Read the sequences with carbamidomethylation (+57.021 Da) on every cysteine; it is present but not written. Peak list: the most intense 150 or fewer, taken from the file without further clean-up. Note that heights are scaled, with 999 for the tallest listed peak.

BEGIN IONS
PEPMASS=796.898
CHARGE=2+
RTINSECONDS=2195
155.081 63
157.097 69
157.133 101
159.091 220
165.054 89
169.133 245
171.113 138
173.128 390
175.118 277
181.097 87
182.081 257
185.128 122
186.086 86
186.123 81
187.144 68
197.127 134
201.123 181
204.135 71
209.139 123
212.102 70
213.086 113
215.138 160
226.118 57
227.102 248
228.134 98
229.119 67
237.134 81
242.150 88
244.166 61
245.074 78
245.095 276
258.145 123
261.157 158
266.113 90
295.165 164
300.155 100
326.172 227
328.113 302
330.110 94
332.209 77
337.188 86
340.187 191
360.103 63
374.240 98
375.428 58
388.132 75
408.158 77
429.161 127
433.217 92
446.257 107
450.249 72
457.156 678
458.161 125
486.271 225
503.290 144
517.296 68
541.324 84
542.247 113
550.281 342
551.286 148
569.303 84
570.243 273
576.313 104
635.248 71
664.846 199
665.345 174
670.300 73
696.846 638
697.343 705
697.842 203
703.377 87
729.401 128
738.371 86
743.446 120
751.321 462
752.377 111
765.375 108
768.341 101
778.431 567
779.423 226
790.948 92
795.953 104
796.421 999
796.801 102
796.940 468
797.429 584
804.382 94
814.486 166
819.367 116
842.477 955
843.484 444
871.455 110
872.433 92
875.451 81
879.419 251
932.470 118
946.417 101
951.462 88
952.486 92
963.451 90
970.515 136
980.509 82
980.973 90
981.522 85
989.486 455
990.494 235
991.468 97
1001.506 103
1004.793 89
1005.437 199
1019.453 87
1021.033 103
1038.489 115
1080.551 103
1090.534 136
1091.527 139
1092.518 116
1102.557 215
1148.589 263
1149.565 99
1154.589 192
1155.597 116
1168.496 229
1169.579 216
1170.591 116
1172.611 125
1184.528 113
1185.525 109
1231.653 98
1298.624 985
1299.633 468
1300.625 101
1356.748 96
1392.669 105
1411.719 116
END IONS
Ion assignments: 1298.62 b11; 842.48 b7; 697.34 b12-18^2+; 457.16 int PDDE; 1299.63 b11 M+1; 751.32 y6; 843.48 b7 M+1; 328.11 int PDD; 570.24 int PDDEI; 182.08 y1; 326.17 int IPD; 486.27 b4-17; 1169.58 b10; 697.84 b12-18^2+ M+1; 340.19 int PEI; 814.49 a7; 295.17 y2; 503.29 b4; 729.40 b6; 458.16 int PDDE M+1; 1411.72 b12; 1170.59 b10 M+1; 360.10 int DDE
Proposed sequence: KFLNPEIPDDEIY
Reliability: 0.99
Modified residues: none
Chemical formula: C74H109N15O24
Intensity explained: 31%
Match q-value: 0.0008
Observed mass: 1591.781 Da
Order not shown by the fragments: K1-N4, P5-E6, P8-D10

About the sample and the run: The sample is from Nicotiana benthamiana. The sample: material: leaf. The peptides result from digestion with trypsin. The peptide ions were fragmented by HCD; the mass spectrometer was Q Exactive.